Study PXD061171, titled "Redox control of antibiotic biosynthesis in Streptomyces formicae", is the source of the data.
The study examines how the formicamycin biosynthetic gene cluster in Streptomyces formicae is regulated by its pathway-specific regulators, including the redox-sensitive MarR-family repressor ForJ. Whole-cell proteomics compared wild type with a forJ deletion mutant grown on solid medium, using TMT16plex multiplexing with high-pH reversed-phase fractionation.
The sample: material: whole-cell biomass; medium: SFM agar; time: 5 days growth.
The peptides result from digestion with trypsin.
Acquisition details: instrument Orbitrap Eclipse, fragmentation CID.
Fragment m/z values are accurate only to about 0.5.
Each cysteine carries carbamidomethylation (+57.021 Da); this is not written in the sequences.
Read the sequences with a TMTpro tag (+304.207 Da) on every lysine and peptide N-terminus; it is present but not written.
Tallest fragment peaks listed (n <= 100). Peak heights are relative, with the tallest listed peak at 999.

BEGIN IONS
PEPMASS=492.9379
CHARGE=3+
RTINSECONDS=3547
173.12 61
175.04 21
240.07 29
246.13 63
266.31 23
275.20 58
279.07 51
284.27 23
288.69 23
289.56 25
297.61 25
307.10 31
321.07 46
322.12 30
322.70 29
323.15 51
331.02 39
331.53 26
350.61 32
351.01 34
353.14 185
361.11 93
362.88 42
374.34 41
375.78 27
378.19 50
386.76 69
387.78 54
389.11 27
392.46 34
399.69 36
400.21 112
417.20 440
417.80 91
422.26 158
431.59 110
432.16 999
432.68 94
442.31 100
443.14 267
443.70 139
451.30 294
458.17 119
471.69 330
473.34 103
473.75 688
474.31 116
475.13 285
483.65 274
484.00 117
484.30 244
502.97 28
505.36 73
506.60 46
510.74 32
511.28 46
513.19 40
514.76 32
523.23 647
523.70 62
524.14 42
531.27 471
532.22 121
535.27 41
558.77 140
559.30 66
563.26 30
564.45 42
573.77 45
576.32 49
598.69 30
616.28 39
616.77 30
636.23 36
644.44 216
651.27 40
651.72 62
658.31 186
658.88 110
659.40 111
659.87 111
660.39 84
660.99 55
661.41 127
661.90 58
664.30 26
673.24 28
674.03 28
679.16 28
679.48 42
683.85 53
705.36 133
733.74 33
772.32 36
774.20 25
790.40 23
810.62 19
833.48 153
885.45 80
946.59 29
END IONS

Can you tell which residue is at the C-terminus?
Arginine (R)

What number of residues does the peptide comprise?
11 residues in total.

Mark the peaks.
432.16 y4; 473.75 b6^2; 523.23 b7^2; 531.27 y5; 417.20 b5^2; 451.30 y8^2; 644.44 y6; 833.48 b5; 558.77 b8^2; 705.36 b4; 532.22 y5 M+1; 442.31 y8-H2O^2; 361.11 y3; 505.36 b2; 246.13 y2; 576.32 b3; 772.32 y7; 946.59 b6; 175.04 y1

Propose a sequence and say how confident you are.
AEAEQLVADAR (prob. 0.99)

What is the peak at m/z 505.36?
At m/z 505.36: b2, corresponding to the first 2 residues (AE), charge 1+.

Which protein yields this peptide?
Putative M protein (KY5_5515c, A0A291QGF4), residues 307 to 317.

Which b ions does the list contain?
b2, b3, b4, b5, b6, b7 and b8.